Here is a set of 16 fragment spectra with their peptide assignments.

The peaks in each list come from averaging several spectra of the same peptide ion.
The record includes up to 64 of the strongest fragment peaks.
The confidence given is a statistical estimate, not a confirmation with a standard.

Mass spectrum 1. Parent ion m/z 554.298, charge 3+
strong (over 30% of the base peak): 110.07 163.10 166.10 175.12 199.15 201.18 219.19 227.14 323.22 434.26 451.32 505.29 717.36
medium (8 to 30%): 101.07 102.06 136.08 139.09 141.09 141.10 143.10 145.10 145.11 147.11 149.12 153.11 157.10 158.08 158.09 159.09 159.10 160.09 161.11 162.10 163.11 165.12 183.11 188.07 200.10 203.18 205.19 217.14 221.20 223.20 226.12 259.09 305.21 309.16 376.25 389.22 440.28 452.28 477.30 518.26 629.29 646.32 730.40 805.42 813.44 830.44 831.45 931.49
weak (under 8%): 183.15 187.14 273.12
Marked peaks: 175.12 = y1, 389.22 = y3, 518.26 = y4, 646.32 = y5, 717.36 = y6, 830.44 = y7, 931.49 = y8, 434.26 = b1, 505.29 = b2, 730.40 = b4, 831.45 = b5, 158.09 = y1-NH3, 273.12 = y2-NH3, 629.29 = y5-NH3, 813.44 = b5-H2O, 477.30 = a2, 101.07 = imm. Q, 102.06 = imm. E, 305.21 = intact tag
Top hit: (itraq8)-EAPQTLAQEVDR
How sure: 99%
Other possibilities: none found
Protein match: Protein YdgA (ydgA, P77804) | Order not shown by the fragments: P3-Q4, V10-D11

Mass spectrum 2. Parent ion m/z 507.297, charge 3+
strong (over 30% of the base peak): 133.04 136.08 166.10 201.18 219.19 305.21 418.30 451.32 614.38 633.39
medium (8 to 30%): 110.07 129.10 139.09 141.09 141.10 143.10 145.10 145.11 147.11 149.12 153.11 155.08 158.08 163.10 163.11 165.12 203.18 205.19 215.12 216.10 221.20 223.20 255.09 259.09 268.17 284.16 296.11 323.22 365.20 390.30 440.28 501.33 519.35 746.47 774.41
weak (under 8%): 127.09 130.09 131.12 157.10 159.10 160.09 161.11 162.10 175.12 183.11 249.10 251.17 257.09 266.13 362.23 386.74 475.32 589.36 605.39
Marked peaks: 451.32 = y1, 614.38 = y2, 774.41 = y3, 418.30 = b1, 519.35 = b2, 633.39 = b3, 746.47 = b4, 501.33 = b2-H2O, 390.30 = a1, 605.39 = a3, 133.04 = imm. C(cam), 136.08 = imm. Y, 305.21 = intact tag
Top hit: (itraq8)-ITNIC(cam)YK(itraq8)
How sure: 99%
Other possibilities: none found
Protein match: Formyltetrahydrofolate deformylase (purU, P37051) | Order not shown by the fragments: none

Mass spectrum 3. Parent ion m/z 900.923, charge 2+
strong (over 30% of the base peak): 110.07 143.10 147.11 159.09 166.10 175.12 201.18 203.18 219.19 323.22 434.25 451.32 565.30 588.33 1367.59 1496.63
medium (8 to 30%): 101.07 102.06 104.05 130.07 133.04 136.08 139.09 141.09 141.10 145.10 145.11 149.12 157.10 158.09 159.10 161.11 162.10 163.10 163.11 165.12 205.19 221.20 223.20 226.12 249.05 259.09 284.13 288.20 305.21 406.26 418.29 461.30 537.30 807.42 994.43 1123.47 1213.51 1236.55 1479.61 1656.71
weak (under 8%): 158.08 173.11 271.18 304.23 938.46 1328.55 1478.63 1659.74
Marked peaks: 175.12 = y1, 288.20 = y2, 588.33 = y4, 994.43 = y7, 1123.47 = y8, 1236.55 = y9, 1367.59 = y10, 434.25 = b1, 565.30 = b2, 807.42 = b4, 938.46 = b5, 1213.51 = b7, 158.09 = y1-NH3, 271.18 = y2-NH3, 1496.63 = b9-NH3, 406.26 = a1, 537.30 = a2, 102.06 = imm. E, 104.05 = imm. M, 133.04 = imm. C(cam), 159.09 = imm. W, 305.21 = intact tag
Top hit: (itraq8)-EMIEMC(cam)DNWLR
How sure: 99%
Other possibilities: none found
Protein match: L-amino acid N-acetyltransferase AaaT (aaaT, P46854) | Order not shown by the fragments: C6-D7, N8-W9

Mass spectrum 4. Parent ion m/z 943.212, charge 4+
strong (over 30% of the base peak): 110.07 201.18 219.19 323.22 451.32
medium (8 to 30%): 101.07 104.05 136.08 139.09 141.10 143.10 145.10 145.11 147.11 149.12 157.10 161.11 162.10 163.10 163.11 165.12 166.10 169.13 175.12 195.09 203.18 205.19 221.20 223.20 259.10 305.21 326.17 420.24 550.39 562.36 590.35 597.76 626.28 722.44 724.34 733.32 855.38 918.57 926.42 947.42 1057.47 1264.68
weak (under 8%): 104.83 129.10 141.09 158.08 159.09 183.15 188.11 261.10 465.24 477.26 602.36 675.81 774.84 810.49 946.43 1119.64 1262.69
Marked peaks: 451.32 = y1, 550.39 = y2, 722.44 = y4, 918.57 = y6, 465.24 = b1, 724.34 = b3, 855.38 = b4, 926.42 = b5, 1057.47 = b6, 597.76 = b7++, 626.28 = b8++, 675.81 = b9++, 733.32 = b10++, 946.43 = b14++, 774.84 = b11-H2O++, 326.17 = int PID, 101.07 = imm. Q, 104.05 = imm. M, 110.07 = imm. H, 136.08 = imm. Y, 305.21 = intact tag
Top hit: (itraq8)-C(cam)MQMAMHGVDTPIDYLNSHGTSTPVGDVK(itraq8)
How sure: 99%
Other possibilities: none found
Order not shown by the fragments: M2-Q3, T11-D14, Y15-T23, P24-V25, G26-D27

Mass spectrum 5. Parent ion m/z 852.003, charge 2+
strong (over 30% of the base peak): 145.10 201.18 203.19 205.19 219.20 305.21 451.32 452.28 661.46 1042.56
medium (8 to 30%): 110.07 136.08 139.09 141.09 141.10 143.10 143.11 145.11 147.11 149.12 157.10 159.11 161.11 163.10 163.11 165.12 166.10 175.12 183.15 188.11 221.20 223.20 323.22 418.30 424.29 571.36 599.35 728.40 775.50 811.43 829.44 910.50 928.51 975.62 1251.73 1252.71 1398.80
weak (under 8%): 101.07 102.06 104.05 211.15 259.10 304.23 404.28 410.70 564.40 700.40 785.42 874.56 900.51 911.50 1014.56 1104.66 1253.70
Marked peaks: 451.32 = y1, 564.40 = y2, 661.46 = y3, 775.50 = y4, 874.56 = y5, 975.62 = y6, 1104.66 = y7, 1251.73 = y8, 452.28 = b1, 599.35 = b2, 728.40 = b3, 829.44 = b4, 928.51 = b5, 1042.56 = b6, 811.43 = b4-H2O, 910.50 = b5-H2O, 424.29 = a1, 571.36 = a2, 700.40 = a3, 900.51 = a5, 1014.56 = a6, 102.06 = imm. E, 305.21 = intact tag, 911.50 = b5-H2O iso1
Top hit: (itraq8)-FFETVNPLK(itraq8)
How sure: 99%
Other possibilities: none found
Protein match: D-alanyl-D-alanine carboxypeptidase DacA (dacA, P0AEB2) | Order not shown by the fragments: none

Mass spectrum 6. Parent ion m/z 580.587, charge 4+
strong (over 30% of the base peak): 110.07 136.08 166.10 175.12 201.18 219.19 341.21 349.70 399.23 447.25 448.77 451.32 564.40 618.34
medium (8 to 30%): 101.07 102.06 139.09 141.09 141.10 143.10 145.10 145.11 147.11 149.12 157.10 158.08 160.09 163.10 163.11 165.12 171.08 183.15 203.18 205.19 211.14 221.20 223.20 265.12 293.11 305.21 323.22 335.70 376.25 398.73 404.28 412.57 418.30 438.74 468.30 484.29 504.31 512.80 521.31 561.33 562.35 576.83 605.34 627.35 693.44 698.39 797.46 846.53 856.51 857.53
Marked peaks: 451.32 = y1, 564.40 = y2, 693.44 = y3, 856.51 = y4, 376.25 = b1, 504.31 = b2, 561.33 = b3, 698.39 = b4, 349.70 = b4++, 797.46 = b5, 399.23 = b5++, 448.77 = b6++, 484.29 = b7++, 512.80 = b8++, 576.83 = b9++, 627.35 = b10++, 618.34 = b10-H2O++, 101.07 = imm. Q, 102.06 = imm. E, 110.07 = imm. H, 136.08 = imm. Y, 305.21 = intact tag, 857.53 = y4 iso1
Top hit: (itraq8)-AQGHVVAGQTPLYEIK(itraq8)
How sure: 99%
Other possibilities: none found
Order not shown by the fragments: P11-L12

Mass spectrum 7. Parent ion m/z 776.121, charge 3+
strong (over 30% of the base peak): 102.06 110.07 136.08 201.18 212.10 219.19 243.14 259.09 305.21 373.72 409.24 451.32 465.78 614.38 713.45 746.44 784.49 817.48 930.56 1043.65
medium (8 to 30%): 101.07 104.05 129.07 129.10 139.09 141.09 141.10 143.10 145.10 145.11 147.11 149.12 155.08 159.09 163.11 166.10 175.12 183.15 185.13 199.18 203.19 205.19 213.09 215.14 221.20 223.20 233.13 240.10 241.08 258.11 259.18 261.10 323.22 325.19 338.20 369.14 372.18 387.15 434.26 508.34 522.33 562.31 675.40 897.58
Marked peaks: 451.32 = y1, 614.38 = y2, 713.45 = y3, 784.49 = y4, 897.58 = y5, 434.26 = b1, 562.31 = b2, 675.40 = b3, 746.44 = b4, 817.48 = b5, 930.56 = b6, 1043.65 = b7, 369.14 = int EEQ-H2O, 372.18 = int IEE, 387.15 = int EEQ, 101.07 = imm. Q, 102.06 = imm. E, 136.08 = imm. Y, 305.21 = intact tag
Top hit: (itraq8)-EQLAAIIEEQLAVYK(itraq8)
How sure: 99%
Other possibilities: none found
Protein match: Chromosome partition protein MukF (mukF, P60293) | Order not shown by the fragments: E8-Q10

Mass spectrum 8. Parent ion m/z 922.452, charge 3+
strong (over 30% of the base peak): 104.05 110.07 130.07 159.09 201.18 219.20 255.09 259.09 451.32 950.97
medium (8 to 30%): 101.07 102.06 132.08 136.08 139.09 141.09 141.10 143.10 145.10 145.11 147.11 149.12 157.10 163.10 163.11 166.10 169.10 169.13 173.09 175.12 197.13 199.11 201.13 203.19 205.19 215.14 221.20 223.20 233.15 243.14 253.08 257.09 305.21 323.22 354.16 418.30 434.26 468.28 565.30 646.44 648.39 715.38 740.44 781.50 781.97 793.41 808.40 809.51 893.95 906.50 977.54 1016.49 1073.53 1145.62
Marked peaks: 233.15 = y2, 434.26 = b1, 565.30 = b2, 793.41 = b4, 906.50 = b5, 977.54 = b6, 1145.62 = b8, 715.38 = b10++, 808.40 = b12++, 893.95 = b14++, 950.97 = b15++, 1016.49 = b16++, 215.14 = y2-H2O, 102.06 = imm. E, 104.05 = imm. M, 110.07 = imm. H, 159.09 = imm. W, 305.21 = intact tag
Top hit: (itraq8)-EMVELAPAHFADGNNMLMWATL
How sure: 99%
Other possibilities: none found
Protein match: NADH-quinone oxidoreductase subunit L (nuoL, P33607) | Order not shown by the fragments: V3-E4, P7-A8, H9-F10, A11-D12, G13-N14, L17-A20, T21-L22

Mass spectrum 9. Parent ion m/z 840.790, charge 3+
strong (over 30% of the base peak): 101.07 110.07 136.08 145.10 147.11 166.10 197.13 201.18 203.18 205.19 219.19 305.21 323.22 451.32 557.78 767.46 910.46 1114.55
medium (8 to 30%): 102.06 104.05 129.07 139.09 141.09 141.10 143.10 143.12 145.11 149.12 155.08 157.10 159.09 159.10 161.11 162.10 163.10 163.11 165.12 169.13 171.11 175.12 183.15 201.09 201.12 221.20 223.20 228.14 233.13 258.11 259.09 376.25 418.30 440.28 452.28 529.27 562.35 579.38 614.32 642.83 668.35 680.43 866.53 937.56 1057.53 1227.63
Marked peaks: 451.32 = y1, 579.38 = y2, 680.43 = y3, 767.46 = y4, 866.53 = y5, 937.56 = y6, 452.28 = b1, 668.35 = b3, 910.46 = b6, 1057.53 = b7, 1114.55 = b8, 1227.63 = b9, 562.35 = y2-NH3, 228.14 = int GLG, 258.11 = int GAE, 101.07 = imm. Q, 102.06 = imm. E, 305.21 = intact tag
Top hit: (itraq8)-FTDGGQFGLGAEVAVSTQK(itraq8)
How sure: 99%
Other possibilities: none found
Protein match: Gamma-glutamyl phosphate reductase (proA, P07004) | Order not shown by the fragments: T2-D3, G4-Q6, G10-V13

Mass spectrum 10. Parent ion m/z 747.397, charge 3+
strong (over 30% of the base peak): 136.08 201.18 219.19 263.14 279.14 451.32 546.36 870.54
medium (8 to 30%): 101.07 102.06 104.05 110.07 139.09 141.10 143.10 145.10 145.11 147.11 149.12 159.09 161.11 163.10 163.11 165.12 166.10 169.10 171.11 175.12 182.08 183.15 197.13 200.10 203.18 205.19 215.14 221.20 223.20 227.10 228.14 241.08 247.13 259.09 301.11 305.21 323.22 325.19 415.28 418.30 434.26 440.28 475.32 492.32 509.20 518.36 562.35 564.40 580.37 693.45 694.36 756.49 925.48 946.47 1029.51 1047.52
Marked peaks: 182.08 = y1, 279.14 = y2, 418.30 = b1, 475.32 = b2, 546.36 = b3, 756.49 = b5, 870.54 = b6, 518.36 = a3, 325.19 = int PLN, 101.07 = imm. Q, 102.06 = imm. E, 136.08 = imm. Y, 305.21 = intact tag
Top hit: (itraq8)-IGAPLNITGLTDYAQEPY
How sure: 90%
Other possibilities: none found
Protein match: Cell division protein FtsA (ftsA, P0ABH0) | Order not shown by the fragments: P4-L5, I7-E16

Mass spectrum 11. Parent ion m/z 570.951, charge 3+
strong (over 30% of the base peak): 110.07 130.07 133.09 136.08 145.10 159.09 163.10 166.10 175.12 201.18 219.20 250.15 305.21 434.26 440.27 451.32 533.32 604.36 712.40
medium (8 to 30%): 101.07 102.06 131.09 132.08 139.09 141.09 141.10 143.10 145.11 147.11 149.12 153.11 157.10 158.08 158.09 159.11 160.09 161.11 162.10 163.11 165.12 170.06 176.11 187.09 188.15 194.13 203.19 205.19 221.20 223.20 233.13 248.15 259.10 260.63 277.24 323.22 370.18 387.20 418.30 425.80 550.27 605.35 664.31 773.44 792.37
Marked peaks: 175.12 = y1, 387.20 = y3, 550.27 = y4, 664.31 = y5, 792.37 = y6, 434.26 = b1, 533.32 = b2, 604.36 = b3, 158.09 = y1-NH3, 370.18 = y3-NH3, 101.07 = imm. Q, 102.06 = imm. E, 136.08 = imm. Y, 159.09 = imm. W, 305.21 = intact tag
Top hit: (itraq8)-EVAWEQNYPDR
How sure: 99%
Other possibilities: none found
Protein match: Trans-aconitate 2-methyltransferase (tam, P76145) | Order not shown by the fragments: W4-E5, P9-D10

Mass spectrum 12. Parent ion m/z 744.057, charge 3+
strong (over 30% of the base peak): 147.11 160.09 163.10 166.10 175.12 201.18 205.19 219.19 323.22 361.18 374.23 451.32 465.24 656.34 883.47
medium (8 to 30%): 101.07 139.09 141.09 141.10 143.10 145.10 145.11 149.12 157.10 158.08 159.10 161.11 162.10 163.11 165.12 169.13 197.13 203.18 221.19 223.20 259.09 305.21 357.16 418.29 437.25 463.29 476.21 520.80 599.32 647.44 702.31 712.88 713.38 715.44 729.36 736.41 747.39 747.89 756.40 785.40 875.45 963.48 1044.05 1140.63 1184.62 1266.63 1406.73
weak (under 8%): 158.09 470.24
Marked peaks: 175.12 = y1, 361.18 = y3, 476.21 = y4, 702.31 = y6, 785.40 = y14++, 883.47 = y16++, 465.24 = b1, 158.09 = y1-NH3, 437.25 = a1, 101.07 = imm. Q, 305.21 = intact tag
Top hit: (itraq8)-C(cam)PVLAQANTLRPEDADR
How sure: 90%
Other possibilities: none found
Protein match: Exodeoxyribonuclease I (sbcB, P04995) | Order not shown by the fragments: P2-V3, L4-R11, P12-E13, A15-D16

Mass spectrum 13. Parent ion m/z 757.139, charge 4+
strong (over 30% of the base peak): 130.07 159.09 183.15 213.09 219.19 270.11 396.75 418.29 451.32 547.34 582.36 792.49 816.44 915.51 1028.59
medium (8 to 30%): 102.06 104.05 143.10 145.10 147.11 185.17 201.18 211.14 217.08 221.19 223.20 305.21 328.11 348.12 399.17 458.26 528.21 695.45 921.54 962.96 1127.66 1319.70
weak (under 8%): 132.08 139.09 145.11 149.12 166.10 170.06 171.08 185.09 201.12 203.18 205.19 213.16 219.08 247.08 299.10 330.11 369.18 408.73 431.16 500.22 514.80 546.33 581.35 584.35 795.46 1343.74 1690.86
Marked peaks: 451.32 = y1, 582.36 = y2, 695.45 = y3, 792.49 = y4, 396.75 = y4++, 921.54 = y5, 1319.70 = y8, 418.29 = b1, 547.34 = b2, 816.44 = b5, 915.51 = b6, 1028.59 = b7, 1127.66 = b8, 1343.74 = b10, 183.15 = int PI-CO, 185.09 = int DP-CO, 185.17 = int VL-CO, 201.12 = int VT, 211.14 = int PI, 213.09 = int DP, 213.16 = int VL, 217.08 = int TD, 270.11 = int PGD, 328.11 = int DPD, 369.18 = int PGDV, 399.17 = int PDW, 431.16 = int DWE, 528.21 = int PDWE, 102.06 = imm. E, 104.05 = imm. M, 159.09 = imm. W, 305.21 = intact tag
Top hit: (itraq8)-IEPGDVLVTDM(ox)TDPDWEPIMK(itraq8)
How sure: 99%
Other possibilities: none found
Protein match: Phosphoenolpyruvate synthase (ppsA, P23538) | Order not shown by the fragments: P3-D5, T9-D10, M11-D13, P14-W16

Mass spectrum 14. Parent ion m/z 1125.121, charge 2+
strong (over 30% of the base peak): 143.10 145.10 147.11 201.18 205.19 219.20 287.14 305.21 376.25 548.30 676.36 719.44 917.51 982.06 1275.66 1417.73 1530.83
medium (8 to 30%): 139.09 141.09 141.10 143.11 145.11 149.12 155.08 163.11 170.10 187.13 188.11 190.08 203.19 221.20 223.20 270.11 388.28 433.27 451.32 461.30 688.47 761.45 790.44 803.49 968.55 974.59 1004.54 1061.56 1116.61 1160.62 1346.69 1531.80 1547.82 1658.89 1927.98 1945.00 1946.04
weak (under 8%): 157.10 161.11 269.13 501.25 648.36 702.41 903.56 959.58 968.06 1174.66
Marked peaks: 190.08 = y2, 287.14 = y3, 719.44 = y4, 903.56 = y6, 974.59 = y7, 376.25 = b1, 433.27 = b2, 548.30 = b3, 676.36 = b4, 917.51 = b6, 1004.54 = b7, 1061.56 = b8, 1160.62 = b9, 1275.66 = b10, 1346.69 = b11, 1417.73 = b12, 1530.83 = b13, 982.06 = b14++, 269.13 = y3-H2O, 270.11 = y3-NH3, 702.41 = y4-NH3, 648.36 = a4, 1116.61 = prec-NH3++, 155.08 = int PG, 157.10 = int GV, 688.47 = int AAIK(itraq8), 305.21 = intact tag
Top hit: (itraq8)-AGDQIQSGVDAAIK(itraq8)PGN
How sure: 99%
Other possibilities: none found
Protein match: Large ribosomal subunit protein uL2 (rplB, P60422) | Order not shown by the fragments: I5-Q6, G16-N17

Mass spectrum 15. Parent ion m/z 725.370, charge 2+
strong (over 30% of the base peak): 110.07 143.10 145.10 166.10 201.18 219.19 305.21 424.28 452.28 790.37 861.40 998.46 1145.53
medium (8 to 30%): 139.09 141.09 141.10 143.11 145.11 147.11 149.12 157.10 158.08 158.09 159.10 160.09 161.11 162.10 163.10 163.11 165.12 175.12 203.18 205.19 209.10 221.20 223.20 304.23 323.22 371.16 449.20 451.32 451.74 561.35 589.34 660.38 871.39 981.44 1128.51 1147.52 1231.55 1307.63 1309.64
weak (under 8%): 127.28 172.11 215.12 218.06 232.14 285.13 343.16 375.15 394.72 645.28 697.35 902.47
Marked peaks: 175.12 = y1, 232.14 = y2, 449.20 = y4, 790.37 = y8, 861.40 = y9, 998.46 = y10, 452.28 = b1, 589.34 = b2, 660.38 = b3, 394.72 = b5++, 902.47 = b6, 451.74 = b6++, 158.09 = y1-NH3, 215.12 = y2-NH3, 375.15 = y3-NH3, 645.28 = y6-NH3, 981.44 = y10-NH3, 424.28 = a1, 561.35 = a2, 110.07 = imm. H, 305.21 = intact tag
Top hit: (itraq8)-FHAGANVGC(cam)GR
How sure: 99%
Other possibilities: none found
Protein match: Large ribosomal subunit protein bL27 (rpmA, P0A7L8) | Order not shown by the fragments: G4-A5, G8-C9

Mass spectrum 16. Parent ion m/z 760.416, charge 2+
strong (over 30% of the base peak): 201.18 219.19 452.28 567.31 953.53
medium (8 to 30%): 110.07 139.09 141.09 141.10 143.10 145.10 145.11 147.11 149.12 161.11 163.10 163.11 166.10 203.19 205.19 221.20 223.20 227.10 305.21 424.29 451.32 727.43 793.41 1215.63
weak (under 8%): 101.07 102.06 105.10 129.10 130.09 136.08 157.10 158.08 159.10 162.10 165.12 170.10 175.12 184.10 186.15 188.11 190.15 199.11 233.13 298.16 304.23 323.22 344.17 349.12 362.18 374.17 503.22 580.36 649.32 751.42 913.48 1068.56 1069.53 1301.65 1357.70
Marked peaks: 451.32 = y1, 580.36 = y2, 727.43 = y3, 953.53 = y5, 1068.56 = y6, 452.28 = b1, 567.31 = b2, 793.41 = b4, 424.29 = a1, 374.17 = int PEF, 503.22 = int PEFE, 102.06 = imm. E, 305.21 = intact tag
Top hit: (itraq8)-FDPEFEK(itraq8)
How sure: 99%
Other possibilities: none found
Protein match: Catalase-peroxidase (katG, P13029) | Order not shown by the fragments: P3-E4

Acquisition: The material is from Escherichia coli. Fragmentation | HCD.